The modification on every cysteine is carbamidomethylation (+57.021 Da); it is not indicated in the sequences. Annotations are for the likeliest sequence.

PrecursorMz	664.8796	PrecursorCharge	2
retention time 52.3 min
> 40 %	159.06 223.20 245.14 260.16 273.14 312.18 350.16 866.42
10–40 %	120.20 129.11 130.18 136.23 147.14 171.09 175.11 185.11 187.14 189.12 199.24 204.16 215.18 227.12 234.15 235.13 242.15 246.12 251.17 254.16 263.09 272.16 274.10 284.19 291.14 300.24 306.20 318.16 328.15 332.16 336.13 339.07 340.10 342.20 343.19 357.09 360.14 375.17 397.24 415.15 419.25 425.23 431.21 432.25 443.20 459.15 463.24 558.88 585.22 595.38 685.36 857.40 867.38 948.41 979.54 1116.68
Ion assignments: y1 +K at 147.14, y2 +L at 260.16, y3 +D at 375.17, y4 +G at 432.25, y5 +Y at 595.38, y8 +GTI at 866.42, y9 +I at 979.54, y10 +H at 1116.68, y10^2 at 558.88, b3 +VLH at 350.16, b4 +I at 463.24, y1-H2O at 129.11, y2-H2O at 242.15, y4-NH3 at 415.15, b3-H2O at 332.16, a2 at 185.11, imm. Y at 136.23, y8 13C at 867.38
Top hit: VLHIGTIYGDLK
P(correct): 99%
PTMs: none | Error: -4.0 ppm | Matched intensity: 31% | Bonds covered: 8 of 11 | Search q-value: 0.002 | Protein match: Alanine--tRNA ligase, cytoplasmic (AARS1, P49588) | Precursor neutral mass: 1327.745 Da | Specificity: one end was not made by the enzyme | Order not fixed by the main ion series: V1-L2, G5-I7

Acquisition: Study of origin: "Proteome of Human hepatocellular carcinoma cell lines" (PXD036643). The sample was sourced from Homo sapiens. The sample: run type: fraction series; strain: HCCLM3; material: cultured cells; health: hepatocellular carcinoma; medium: DMEM with 10% fetal bovine serum; extract: whole-cell lysate tryptic peptides, high-pH reversed-phase fractionated; fraction: 6. The protease here was trypsin. Instrument: Q Exactive HF, HCD. Fragments were measured at unit resolution, so match them within 0.5 m/z.